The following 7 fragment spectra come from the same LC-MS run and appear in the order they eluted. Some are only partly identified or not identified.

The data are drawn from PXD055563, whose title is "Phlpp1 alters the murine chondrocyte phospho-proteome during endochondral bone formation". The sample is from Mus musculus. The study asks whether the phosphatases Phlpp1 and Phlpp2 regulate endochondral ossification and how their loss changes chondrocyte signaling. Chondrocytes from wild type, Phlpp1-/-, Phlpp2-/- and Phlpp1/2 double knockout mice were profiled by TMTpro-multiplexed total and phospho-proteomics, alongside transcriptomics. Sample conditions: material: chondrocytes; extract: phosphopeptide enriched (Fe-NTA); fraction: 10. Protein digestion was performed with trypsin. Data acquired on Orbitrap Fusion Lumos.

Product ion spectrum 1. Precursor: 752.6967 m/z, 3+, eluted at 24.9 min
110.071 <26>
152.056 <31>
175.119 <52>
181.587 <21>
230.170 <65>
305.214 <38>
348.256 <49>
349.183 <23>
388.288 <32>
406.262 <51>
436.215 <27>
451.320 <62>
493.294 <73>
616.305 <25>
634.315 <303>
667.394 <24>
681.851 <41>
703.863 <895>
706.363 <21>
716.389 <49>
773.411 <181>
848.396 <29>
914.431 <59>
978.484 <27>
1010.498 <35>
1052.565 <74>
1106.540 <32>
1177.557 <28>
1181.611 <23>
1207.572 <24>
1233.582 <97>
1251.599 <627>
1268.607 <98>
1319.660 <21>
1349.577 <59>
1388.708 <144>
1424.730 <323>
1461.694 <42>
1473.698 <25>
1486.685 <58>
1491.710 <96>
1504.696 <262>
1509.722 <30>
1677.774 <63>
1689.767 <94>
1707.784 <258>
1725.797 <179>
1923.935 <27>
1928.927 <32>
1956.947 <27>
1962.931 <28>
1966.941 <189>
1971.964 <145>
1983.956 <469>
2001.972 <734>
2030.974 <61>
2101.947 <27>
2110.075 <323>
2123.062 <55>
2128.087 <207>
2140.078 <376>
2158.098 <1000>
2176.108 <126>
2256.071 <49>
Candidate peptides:
- [+304.2071]-REGS[+79.9663]SSSEGRGDTDK[+304.2071] (35%)
- [+304.2071]-REGSS[+79.9663]SSEGRGDTDK[+304.2071] (25%)
- [+304.2071]-REGSSS[+79.9663]SEGRGDTDK[+304.2071] (20%)
- [+304.2071]-REGSSSS[+79.9663]EGRGDTDK[+304.2071] (10%)
Assignments for the first candidate:
110.071 <26> "?"
152.056 <31> "?"
175.119 <52> "?"
181.587 <21> "?"
230.170 <65> "?"
305.214 <38> "tag ion"
348.256 <49> "?"
349.183 <23> "?"
388.288 <32> "?"
406.262 <51> "?"
436.215 <27> "?"
451.320 <62> "y1"
493.294 <73> "?"
616.305 <25> "?"
634.315 <303> "?"
667.394 <24> "y3"
681.851 <41> "?"
703.863 <895> "?"
706.363 <21> "?"
716.389 <49> "b4-H3PO4"
773.411 <181> "?"
848.396 <29> "?"
914.431 <59> "?"
978.484 <27> "?"
1010.498 <35> "?"
1052.565 <74> "y7"
1106.540 <32> "b8-H3PO4"
1177.557 <28> "?"
1181.611 <23> "y8"
1207.572 <24> "?"
1233.582 <97> "?"
1251.599 <627> "y9-NH3"
1268.607 <98> "?"
1319.660 <21> "b10-H3PO4"
1349.577 <59> "?"
1388.708 <144> "?"
1424.730 <323> "?"
1461.694 <42> "?"
1473.698 <25> "?"
1486.685 <58> "?"
1491.710 <96> "b12-H3PO4"
1504.696 <262> "?"
1509.722 <30> "?"
1677.774 <63> "?"
1689.767 <94> "?"
1707.784 <258> "b14-H3PO4"
1725.797 <179> "?"
1923.935 <27> "?"
1928.927 <32> "?"
1956.947 <27> "?"
1962.931 <28> "?"
1966.941 <189> "?"
1971.964 <145> "?"
1983.956 <469> "?"
2001.972 <734> "?"
2030.974 <61> "?"
2101.947 <27> "?"
2110.075 <323> "?"
2123.062 <55> "?"
2128.087 <207> "?"
2140.078 <376> "?"
2158.098 <1000> "?"
2176.108 <126> "?"
2256.071 <49> "prec"

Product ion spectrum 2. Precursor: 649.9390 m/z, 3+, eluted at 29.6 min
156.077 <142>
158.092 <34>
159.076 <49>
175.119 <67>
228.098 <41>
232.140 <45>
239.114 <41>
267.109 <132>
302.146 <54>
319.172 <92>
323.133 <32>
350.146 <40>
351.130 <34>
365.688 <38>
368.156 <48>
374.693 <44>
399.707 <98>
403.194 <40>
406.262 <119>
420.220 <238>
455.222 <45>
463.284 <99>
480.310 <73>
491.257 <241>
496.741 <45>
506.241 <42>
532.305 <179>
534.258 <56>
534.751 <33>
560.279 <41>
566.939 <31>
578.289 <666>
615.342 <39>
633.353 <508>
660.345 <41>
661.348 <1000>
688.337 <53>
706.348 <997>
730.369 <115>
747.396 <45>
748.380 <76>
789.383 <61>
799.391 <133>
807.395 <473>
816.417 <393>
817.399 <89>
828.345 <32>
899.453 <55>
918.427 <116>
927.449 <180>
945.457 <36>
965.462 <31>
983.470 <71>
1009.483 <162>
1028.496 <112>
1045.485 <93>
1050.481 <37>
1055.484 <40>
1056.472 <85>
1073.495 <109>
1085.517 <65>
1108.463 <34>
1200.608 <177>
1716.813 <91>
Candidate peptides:
- [+304.2071]-TGS[+79.9663]ESS[+79.9663]QTGASATSGR (95%)
Modifications: a TMTpro tag on the N-terminus, phosphorylation on S3 and phosphorylation on S6; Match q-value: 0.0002
Assignments:
156.077 <142> "?"
158.092 <34> "y1-NH3"
159.076 <49> "internal TG"
175.119 <67> "y1"
228.098 <41> "?"
232.140 <45> "y2"
239.114 <41> "?"
267.109 <132> "?"
302.146 <54> "y3-NH3"
319.172 <92> "y3"
323.133 <32> "?"
350.146 <40> "?"
351.130 <34> "?"
365.688 <38> "?"
368.156 <48> "?"
374.693 <44> "?"
399.707 <98> "?"
403.194 <40> "y4-NH3"
406.262 <119> "b1"
420.220 <238> "y4"
455.222 <45> "?"
463.284 <99> "b2"
480.310 <73> "?"
491.257 <241> "y5"
496.741 <45> "?"
506.241 <42> "?"
532.305 <179> "b3-H3PO4"
534.258 <56> "?"
534.751 <33> "?"
560.279 <41> "y6-H2O"
566.939 <31> "?"
578.289 <666> "y6"
615.342 <39> "?"
633.353 <508> "?"
660.345 <41> "?"
661.348 <1000> "b4-H3PO4"
688.337 <53> "y8-H2O"
706.348 <997> "y8"
730.369 <115> "?"
747.396 <45> "?"
748.380 <76> "b5-H3PO4"
789.383 <61> "y9-H2O"
799.391 <133> "?"
807.395 <473> "y9"
816.417 <393> "?"
817.399 <89> "?"
828.345 <32> "b5-H2O"
899.453 <55> "?"
918.427 <116> "y10-NH3"
927.449 <180> "?"
945.457 <36> "?"
965.462 <31> "?"
983.470 <71> "?"
1009.483 <162> "?"
1028.496 <112> "?"
1045.485 <93> "?"
1050.481 <37> "?"
1055.484 <40> "?"
1056.472 <85> "?"
1073.495 <109> "?"
1085.517 <65> "?"
1108.463 <34> "?"
1200.608 <177> "?"
1716.813 <91> "?"

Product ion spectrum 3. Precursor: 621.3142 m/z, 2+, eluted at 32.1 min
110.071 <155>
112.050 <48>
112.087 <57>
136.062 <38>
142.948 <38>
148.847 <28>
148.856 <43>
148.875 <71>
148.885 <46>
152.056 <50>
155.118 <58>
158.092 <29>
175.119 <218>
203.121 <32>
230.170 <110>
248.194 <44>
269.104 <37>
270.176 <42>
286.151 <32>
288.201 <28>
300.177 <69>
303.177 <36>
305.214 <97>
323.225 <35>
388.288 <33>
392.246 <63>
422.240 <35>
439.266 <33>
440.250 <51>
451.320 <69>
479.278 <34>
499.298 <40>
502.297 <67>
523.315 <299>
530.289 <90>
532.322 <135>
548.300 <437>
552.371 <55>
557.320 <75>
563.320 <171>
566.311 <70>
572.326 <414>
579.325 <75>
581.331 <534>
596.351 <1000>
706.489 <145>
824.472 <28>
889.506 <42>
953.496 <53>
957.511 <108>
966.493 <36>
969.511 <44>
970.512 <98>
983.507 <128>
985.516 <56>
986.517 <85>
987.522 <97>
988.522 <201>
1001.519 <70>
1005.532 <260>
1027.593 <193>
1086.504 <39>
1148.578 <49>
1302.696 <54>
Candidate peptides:
- [+304.2071]-SSS[+79.9663]PPVQR (98%)
Modifications: a TMTpro tag on the N-terminus and phosphorylation on S3; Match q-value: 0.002
Assignments:
110.071 <155> "?"
112.050 <48> "?"
112.087 <57> "imm(R-NH3)"
136.062 <38> "?"
142.948 <38> "?"
148.847 <28> "?"
148.856 <43> "?"
148.875 <71> "?"
148.885 <46> "?"
152.056 <50> "?"
155.118 <58> "?"
158.092 <29> "y1-NH3"
175.119 <218> "y1"
203.121 <32> "?"
230.170 <110> "?"
248.194 <44> "?"
269.104 <37> "?"
270.176 <42> "?"
286.151 <32> "y2-NH3"
288.201 <28> "?"
300.177 <69> "?"
303.177 <36> "y2"
305.214 <97> "tag ion"
323.225 <35> "?"
388.288 <33> "?"
392.246 <63> "b1"
422.240 <35> "internal PPVQ"
439.266 <33> "?"
440.250 <51> "?"
451.320 <69> "?"
479.278 <34> "b2"
499.298 <40> "y4"
502.297 <67> "?"
523.315 <299> "?"
530.289 <90> "?"
532.322 <135> "?"
548.300 <437> "b3-H3PO4"
552.371 <55> "?"
557.320 <75> "?"
563.320 <171> "?"
566.311 <70> "?"
572.326 <414> "prec-H3PO4(2+)"
579.325 <75> "y5-NH3"
581.331 <534> "?"
596.351 <1000> "y5"
706.489 <145> "?"
824.472 <28> "?"
889.506 <42> "?"
953.496 <53> "?"
957.511 <108> "?"
966.493 <36> "?"
969.511 <44> "?"
970.512 <98> "?"
983.507 <128> "?"
985.516 <56> "?"
986.517 <85> "?"
987.522 <97> "?"
988.522 <201> "?"
1001.519 <70> "?"
1005.532 <260> "?"
1027.593 <193> "?"
1086.504 <39> "?"
1148.578 <49> "?"
1302.696 <54> "?"

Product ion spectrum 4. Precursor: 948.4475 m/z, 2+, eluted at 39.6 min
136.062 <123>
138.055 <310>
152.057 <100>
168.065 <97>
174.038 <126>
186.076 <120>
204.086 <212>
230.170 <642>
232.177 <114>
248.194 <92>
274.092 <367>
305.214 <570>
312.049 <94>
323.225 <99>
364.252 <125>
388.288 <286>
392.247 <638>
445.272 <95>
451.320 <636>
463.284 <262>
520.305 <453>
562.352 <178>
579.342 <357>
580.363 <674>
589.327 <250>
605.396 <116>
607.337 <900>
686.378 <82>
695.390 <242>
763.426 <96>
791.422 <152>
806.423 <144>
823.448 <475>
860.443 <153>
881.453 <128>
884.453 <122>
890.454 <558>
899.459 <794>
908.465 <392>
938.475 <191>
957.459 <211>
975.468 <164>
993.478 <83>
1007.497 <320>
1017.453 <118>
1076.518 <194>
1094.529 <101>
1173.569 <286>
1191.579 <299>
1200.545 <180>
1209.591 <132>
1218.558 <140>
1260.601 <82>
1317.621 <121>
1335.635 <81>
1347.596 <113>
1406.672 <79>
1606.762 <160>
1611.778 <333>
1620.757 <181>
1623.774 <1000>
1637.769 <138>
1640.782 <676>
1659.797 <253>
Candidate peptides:
- [+304.2071]-SAGSPSS[+79.9663]DQDEK[+304.2071] (98%)
Modifications: a TMTpro tag on the N-terminus, phosphorylation on S7 and a TMTpro tag on K12; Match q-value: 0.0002
Assignments:
136.062 <123> "?"
138.055 <310> "?"
152.057 <100> "?"
168.065 <97> "?"
174.038 <126> "?"
186.076 <120> "?"
204.086 <212> "?"
230.170 <642> "?"
232.177 <114> "?"
248.194 <92> "?"
274.092 <367> "?"
305.214 <570> "tag ion"
312.049 <94> "?"
323.225 <99> "?"
364.252 <125> "a1"
388.288 <286> "?"
392.247 <638> "b1"
445.272 <95> "b2-H2O"
451.320 <636> "y1"
463.284 <262> "b2"
520.305 <453> "b3"
562.352 <178> "y2-H2O"
579.342 <357> "a4"
580.363 <674> "y2"
589.327 <250> "b4-H2O"
605.396 <116> "?"
607.337 <900> "b4"
686.378 <82> "b5-H2O"
695.390 <242> "y3"
763.426 <96> "a6"
791.422 <152> "b6"
806.423 <144> "y4-NH3"
823.448 <475> "y4"
860.443 <153> "b7-H3PO4"
881.453 <128> "?"
884.453 <122> "?"
890.454 <558> "?"
899.459 <794> "prec-H3PO4(2+)"
908.465 <392> "?"
938.475 <191> "y5"
957.459 <211> "?"
975.468 <164> "b8-H3PO4"
993.478 <83> "?"
1007.497 <320> "y6-H3PO4"
1017.453 <118> "?"
1076.518 <194> "?"
1094.529 <101> "y7-H3PO4"
1173.569 <286> "?"
1191.579 <299> "y8-H3PO4"
1200.545 <180> "?"
1209.591 <132> "?"
1218.558 <140> "b10-H3PO4"
1260.601 <82> "?"
1317.621 <121> "?"
1335.635 <81> "y10-H3PO4"
1347.596 <113> "b11-H3PO4"
1406.672 <79> "y11-H3PO4"
1606.762 <160> "?"
1611.778 <333> "?"
1620.757 <181> "?"
1623.774 <1000> "?"
1637.769 <138> "?"
1640.782 <676> "?"
1659.797 <253> "?"

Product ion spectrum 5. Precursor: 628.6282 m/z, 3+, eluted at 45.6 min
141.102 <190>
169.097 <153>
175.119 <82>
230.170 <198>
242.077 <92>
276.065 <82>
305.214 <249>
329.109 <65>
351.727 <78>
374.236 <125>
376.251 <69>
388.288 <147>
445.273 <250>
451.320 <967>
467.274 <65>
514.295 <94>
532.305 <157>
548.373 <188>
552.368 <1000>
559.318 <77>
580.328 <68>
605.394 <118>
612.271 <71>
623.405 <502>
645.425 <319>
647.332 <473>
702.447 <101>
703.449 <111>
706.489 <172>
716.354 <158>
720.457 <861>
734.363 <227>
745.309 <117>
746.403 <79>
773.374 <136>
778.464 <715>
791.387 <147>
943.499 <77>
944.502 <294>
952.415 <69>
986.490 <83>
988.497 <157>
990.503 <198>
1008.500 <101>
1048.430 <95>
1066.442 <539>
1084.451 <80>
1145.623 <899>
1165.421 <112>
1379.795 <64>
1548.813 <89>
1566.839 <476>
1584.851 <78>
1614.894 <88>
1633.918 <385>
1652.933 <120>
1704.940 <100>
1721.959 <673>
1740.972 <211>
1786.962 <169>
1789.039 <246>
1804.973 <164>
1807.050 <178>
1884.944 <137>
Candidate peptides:
- [+304.2071]-S[+79.9663]ASDSGC[+57.0215]DPATK[+304.2071] (98%)
Modifications: a TMTpro tag on the N-terminus, phosphorylation on S1, carbamidomethylation on C7 and a TMTpro tag on K12
Assignments:
141.102 <190> "?"
169.097 <153> "?"
175.119 <82> "?"
230.170 <198> "?"
242.077 <92> "?"
276.065 <82> "?"
305.214 <249> "tag ion"
329.109 <65> "?"
351.727 <78> "y4-H2O(2+)"
374.236 <125> "?"
376.251 <69> "?"
388.288 <147> "?"
445.273 <250> "b2-H3PO4"
451.320 <967> "y1"
467.274 <65> "?"
514.295 <94> "?"
532.305 <157> "b3-H3PO4"
548.373 <188> "?"
552.368 <1000> "y2"
559.318 <77> "?"
580.328 <68> "?"
605.394 <118> "y3-H2O"
612.271 <71> "b3-H2O"
623.405 <502> "y3"
645.425 <319> "?"
647.332 <473> "b4-H3PO4"
702.447 <101> "y4-H2O"
703.449 <111> "?"
706.489 <172> "?"
716.354 <158> "?"
720.457 <861> "y4"
734.363 <227> "b5-H3PO4"
745.309 <117> "b4"
746.403 <79> "?"
773.374 <136> "?"
778.464 <715> "?"
791.387 <147> "b6-H3PO4"
943.499 <77> "?"
944.502 <294> "?"
952.415 <69> "?"
986.490 <83> "?"
988.497 <157> "?"
990.503 <198> "?"
1008.500 <101> "?"
1048.430 <95> "?"
1066.442 <539> "b8-H3PO4"
1084.451 <80> "?"
1145.623 <899> "?"
1165.421 <112> "?"
1379.795 <64> "?"
1548.813 <89> "?"
1566.839 <476> "?"
1584.851 <78> "?"
1614.894 <88> "?"
1633.918 <385> "?"
1652.933 <120> "?"
1704.940 <100> "?"
1721.959 <673> "?"
1740.972 <211> "?"
1786.962 <169> "?"
1789.039 <246> "?"
1804.973 <164> "?"
1807.050 <178> "?"
1884.944 <137> "?"

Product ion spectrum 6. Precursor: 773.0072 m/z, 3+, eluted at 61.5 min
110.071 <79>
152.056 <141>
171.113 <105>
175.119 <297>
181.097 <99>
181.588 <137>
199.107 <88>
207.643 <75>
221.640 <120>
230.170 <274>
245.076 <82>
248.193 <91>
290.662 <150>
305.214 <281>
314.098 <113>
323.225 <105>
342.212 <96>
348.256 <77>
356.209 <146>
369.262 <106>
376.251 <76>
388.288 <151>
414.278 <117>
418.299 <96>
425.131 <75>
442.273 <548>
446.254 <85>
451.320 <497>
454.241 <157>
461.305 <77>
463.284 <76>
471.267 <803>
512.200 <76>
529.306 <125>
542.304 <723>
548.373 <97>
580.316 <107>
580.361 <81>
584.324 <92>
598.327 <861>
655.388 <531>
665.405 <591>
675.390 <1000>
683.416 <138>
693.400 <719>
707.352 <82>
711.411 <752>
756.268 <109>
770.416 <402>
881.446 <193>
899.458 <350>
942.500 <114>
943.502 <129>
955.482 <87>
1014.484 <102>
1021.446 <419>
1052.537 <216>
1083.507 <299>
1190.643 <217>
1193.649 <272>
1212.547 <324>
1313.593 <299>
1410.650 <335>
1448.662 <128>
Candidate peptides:
- [+304.2071]-HSS[+79.9663]LPTES[+79.9663]DEDIAPAQR (98%)
Modifications: a TMTpro tag on the N-terminus, phosphorylation on S3 and phosphorylation on S8
Assignments:
110.071 <79> "imm(H)"
152.056 <141> "?"
171.113 <105> "internal PT-CO"
175.119 <297> "y1"
181.097 <99> "internal PT-H2O"
181.588 <137> "?"
199.107 <88> "internal PT"
207.643 <75> "?"
221.640 <120> "b1(2+)"
230.170 <274> "?"
245.076 <82> "internal DE"
248.193 <91> "?"
290.662 <150> "?"
305.214 <281> "tag ion"
314.098 <113> "?"
323.225 <105> "?"
342.212 <96> "?"
348.256 <77> "?"
356.209 <146> "b4-H3PO4(2+)"
369.262 <106> "?"
376.251 <76> "?"
388.288 <151> "?"
414.278 <117> "a1"
418.299 <96> "?"
425.131 <75> "?"
442.273 <548> "b1"
446.254 <85> "?"
451.320 <497> "?"
454.241 <157> "y4-NH3"
461.305 <77> "?"
463.284 <76> "?"
471.267 <803> "y4"
512.200 <76> "?"
529.306 <125> "b2"
542.304 <723> "y5"
548.373 <97> "?"
580.316 <107> "?"
580.361 <81> "?"
584.324 <92> "?"
598.327 <861> "b3-H3PO4"
655.388 <531> "y6"
665.405 <591> "?"
675.390 <1000> "?"
683.416 <138> "?"
693.400 <719> "?"
707.352 <82> "?"
711.411 <752> "b4-H3PO4"
756.268 <109> "?"
770.416 <402> "y7"
881.446 <193> "y8-H2O"
899.458 <350> "y8"
942.500 <114> "?"
943.502 <129> "?"
955.482 <87> "?"
1014.484 <102> "y9"
1021.446 <419> "?"
1052.537 <216> "?"
1083.507 <299> "y10-H3PO4"
1190.643 <217> "?"
1193.649 <272> "?"
1212.547 <324> "y11-H3PO4"
1313.593 <299> "y12-H3PO4"
1410.650 <335> "y13-H3PO4"
1448.662 <128> "?"

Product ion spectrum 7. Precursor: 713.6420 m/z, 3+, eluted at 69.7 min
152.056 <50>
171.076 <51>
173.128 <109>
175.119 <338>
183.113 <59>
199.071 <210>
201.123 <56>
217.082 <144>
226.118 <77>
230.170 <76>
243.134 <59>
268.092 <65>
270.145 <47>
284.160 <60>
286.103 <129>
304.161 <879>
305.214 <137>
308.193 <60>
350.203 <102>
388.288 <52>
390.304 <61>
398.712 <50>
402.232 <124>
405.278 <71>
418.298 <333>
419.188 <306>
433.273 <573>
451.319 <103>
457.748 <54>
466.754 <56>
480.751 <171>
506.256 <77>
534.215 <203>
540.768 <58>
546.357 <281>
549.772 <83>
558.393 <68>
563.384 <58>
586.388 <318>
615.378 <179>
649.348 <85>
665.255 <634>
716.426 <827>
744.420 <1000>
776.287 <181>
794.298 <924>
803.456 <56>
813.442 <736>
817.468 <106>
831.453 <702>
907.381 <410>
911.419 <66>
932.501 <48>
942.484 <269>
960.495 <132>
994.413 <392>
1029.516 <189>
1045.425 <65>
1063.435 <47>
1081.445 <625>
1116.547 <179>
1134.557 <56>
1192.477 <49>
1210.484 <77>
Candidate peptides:
- [+304.2071]-QLS[+79.9663]ESESSLEMDDER (99%)
Modifications: a TMTpro tag on the N-terminus and phosphorylation on S3; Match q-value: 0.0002
Assignments:
152.056 <50> "?"
171.076 <51> "?"
173.128 <109> "internal SL-CO"
175.119 <338> "y1"
183.113 <59> "internal SL-H2O"
199.071 <210> "internal ES-H2O"
201.123 <56> "internal SL"
217.082 <144> "internal ES"
226.118 <77> "?"
230.170 <76> "?"
243.134 <59> "internal LE"
268.092 <65> "?"
270.145 <47> "?"
284.160 <60> "?"
286.103 <129> "?"
304.161 <879> "y2"
305.214 <137> "tag ion"
308.193 <60> "?"
350.203 <102> "?"
388.288 <52> "?"
390.304 <61> "?"
398.712 <50> "?"
402.232 <124> "?"
405.278 <71> "a1"
418.298 <333> "?"
419.188 <306> "y3"
433.273 <573> "b1"
451.319 <103> "?"
457.748 <54> "?"
466.754 <56> "?"
480.751 <171> "?"
506.256 <77> "?"
534.215 <203> "y4"
540.768 <58> "?"
546.357 <281> "b2"
549.772 <83> "?"
558.393 <68> "?"
563.384 <58> "?"
586.388 <318> "?"
615.378 <179> "b3-H3PO4"
649.348 <85> "?"
665.255 <634> "y5"
716.426 <827> "?"
744.420 <1000> "b4-H3PO4"
776.287 <181> "y6-H2O"
794.298 <924> "y6"
803.456 <56> "?"
813.442 <736> "?"
817.468 <106> "?"
831.453 <702> "b5-H3PO4"
907.381 <410> "y7"
911.419 <66> "b5-H2O"
932.501 <48> "?"
942.484 <269> "?"
960.495 <132> "b6-H3PO4"
994.413 <392> "y8"
1029.516 <189> "?"
1045.425 <65> "?"
1063.435 <47> "y9-H2O"
1081.445 <625> "y9"
1116.547 <179> "?"
1134.557 <56> "b8-H3PO4"
1192.477 <49> "y10-H2O"
1210.484 <77> "y10"